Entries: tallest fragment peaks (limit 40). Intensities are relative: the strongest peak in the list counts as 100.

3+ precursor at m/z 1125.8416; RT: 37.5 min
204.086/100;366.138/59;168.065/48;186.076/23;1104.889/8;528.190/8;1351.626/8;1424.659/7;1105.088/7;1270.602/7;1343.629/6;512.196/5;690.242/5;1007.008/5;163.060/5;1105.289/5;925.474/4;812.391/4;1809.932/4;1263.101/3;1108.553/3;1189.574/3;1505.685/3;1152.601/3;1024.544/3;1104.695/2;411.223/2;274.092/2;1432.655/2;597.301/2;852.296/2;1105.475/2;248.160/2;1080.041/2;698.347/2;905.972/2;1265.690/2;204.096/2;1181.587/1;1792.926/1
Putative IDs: {"LN(HexNAc3Hex5Fuc1)DTTLQVLNTWYTK": "90%"}
Mods: an N-glycan of composition HexNAc3Hex5Fuc1 on N2
Formula: C142H227N23O70
Calculated monoisotopic mass: 3374.4910 Da
Backbone bonds with an ion: 9 of 14
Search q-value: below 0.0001
Order taken from the database: L1-T5, T14-K15
Labelled peaks: 248.16 is y2, 411.22 is y3, 597.30 is y4, 698.35 is y5, 812.39 is y6, 925.47 is y7, 1024.54 is y8, 1152.60 is y9, 1265.69 is y10, 168.07 is ox HexNAc-2H2O, 186.08 is ox HexNAc-H2O, 204.09 is ox HexNAc, 366.14 is ox HexHexNAc, 512.20 is ox HexHexNAcFuc, 528.19 is ox Hex2HexNAc, 1007.01 is Y1++, 1080.04 is Y1+Fuc++, 1108.55 is Y2++, 1181.59 is Y2+Fuc++, 1189.57 is Y3++, 1270.60 is Y4++, 1351.63 is Y5++, 1809.93 is Y0

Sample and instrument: The proteins were cleaved with trypsin. The technique used to fragment the peptides was HCD.